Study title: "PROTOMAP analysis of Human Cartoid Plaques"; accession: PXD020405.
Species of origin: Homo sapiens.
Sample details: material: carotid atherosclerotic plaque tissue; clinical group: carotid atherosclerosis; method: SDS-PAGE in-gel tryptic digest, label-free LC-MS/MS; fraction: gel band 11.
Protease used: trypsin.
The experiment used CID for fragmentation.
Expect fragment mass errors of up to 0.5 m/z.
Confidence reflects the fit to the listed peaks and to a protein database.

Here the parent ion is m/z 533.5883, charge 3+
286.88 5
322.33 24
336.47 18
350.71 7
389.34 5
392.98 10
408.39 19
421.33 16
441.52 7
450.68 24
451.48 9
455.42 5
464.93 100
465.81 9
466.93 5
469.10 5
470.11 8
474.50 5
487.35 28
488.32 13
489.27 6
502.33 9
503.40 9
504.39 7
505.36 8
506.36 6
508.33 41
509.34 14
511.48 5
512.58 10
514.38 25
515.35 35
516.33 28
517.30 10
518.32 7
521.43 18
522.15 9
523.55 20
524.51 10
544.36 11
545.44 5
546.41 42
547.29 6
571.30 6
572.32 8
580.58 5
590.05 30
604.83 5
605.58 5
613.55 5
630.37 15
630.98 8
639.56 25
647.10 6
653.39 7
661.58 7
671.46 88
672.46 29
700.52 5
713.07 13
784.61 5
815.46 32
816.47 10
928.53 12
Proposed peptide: HM[Oxidation]GVMAGDIYSVFR
Estimated probability: 55%
Not ruled out: HMGVM[Oxidation]AGDIYSVFR, probability 40%
Protein match: Perilipin-2 (PLIN2, Q99541)
Species: Homo sapiens
Peak annotations (top candidate): b5++ at 286.88; y2+ at 322.33; y5++ at 336.47; b7++ at 350.71; y6++ at 392.98; b8++ at 408.39; y3+ at 421.33; y7++ at 450.68; b9++ at 464.93; y4+ at 508.33; y4+ 13C at 509.34; y9++ at 514.38; a5+ at 544.36; b10++ at 546.41; b5+ at 572.32; b11++ at 590.05; b12-H2O++ at 630.37; b12++ at 639.56; y5-H2O+ at 653.39; y5+ at 671.46; y5+ 13C at 672.46; b7+ at 700.52; b13++ at 713.07; y6+ at 784.61; b8+ at 815.46; b8+ 13C at 816.47; b9+ at 928.53